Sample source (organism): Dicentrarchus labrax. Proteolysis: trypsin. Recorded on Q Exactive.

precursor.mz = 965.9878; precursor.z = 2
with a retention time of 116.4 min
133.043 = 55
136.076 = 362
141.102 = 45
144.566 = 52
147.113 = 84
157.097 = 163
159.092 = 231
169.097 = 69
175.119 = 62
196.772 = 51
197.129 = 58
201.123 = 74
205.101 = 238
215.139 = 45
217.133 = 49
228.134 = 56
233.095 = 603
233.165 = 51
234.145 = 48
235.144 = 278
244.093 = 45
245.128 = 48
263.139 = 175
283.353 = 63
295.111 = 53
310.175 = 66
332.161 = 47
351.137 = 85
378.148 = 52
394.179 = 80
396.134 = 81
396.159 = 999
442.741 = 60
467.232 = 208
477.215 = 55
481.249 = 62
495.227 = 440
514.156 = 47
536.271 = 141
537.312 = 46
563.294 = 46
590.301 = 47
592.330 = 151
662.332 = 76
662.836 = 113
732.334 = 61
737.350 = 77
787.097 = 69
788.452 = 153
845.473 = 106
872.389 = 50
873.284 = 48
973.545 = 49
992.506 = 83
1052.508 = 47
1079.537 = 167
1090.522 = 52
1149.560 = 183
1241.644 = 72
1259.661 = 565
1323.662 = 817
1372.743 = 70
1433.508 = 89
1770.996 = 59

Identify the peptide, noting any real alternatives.
1. TMYVIPFSM[+15.9949]GPVGSTLSK - high, 99%

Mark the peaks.
| m/z | ion |
|---|---|
| 396.159 | b3 |
| 1323.662 | y13 |
| 233.095 | b2 |
| 1259.661 | y13-64 |
| 495.227 | b4 |
| 136.076 | immonium Y |
| 235.144 | internal YV-28 |
| 205.101 | a2 |
| 467.232 | a4 |
| 263.139 | internal YV |
| 1079.537 | y11 |
| 157.097 | internal VG |
| 788.452 | y8 |
| 592.330 | y6 |
| 662.836 | y13^2+ M+1 |
| 845.473 | y9 |
| 147.113 | y1 |
| 992.506 | y10 |
| 394.179 | internal MYV |
| 662.332 | y13^2+ |
| 201.123 | internal LS |
| 1372.743 | y14-64 |
| 197.129 | internal PV |
| 477.215 | b4-18 |
| 295.111 | internal MY |
| 378.148 | b3-18 |
| 217.133 | internal PF-28 |
| 234.145 | y2 |
| 245.128 | internal PF |
| 332.161 | internal PFS |
| 590.301 | b5-18 |
| 215.139 | internal TL |

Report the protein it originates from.
phosphoenolpyruvate carboxykinase (GTP) (pck2, A0A8C4DW15), residues 167 to 184.

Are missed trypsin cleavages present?
None were missed.

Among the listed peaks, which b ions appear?
b2, b3 and b4.

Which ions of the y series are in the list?
y1, y2, y6, y8, y9, y10, y11 and y13.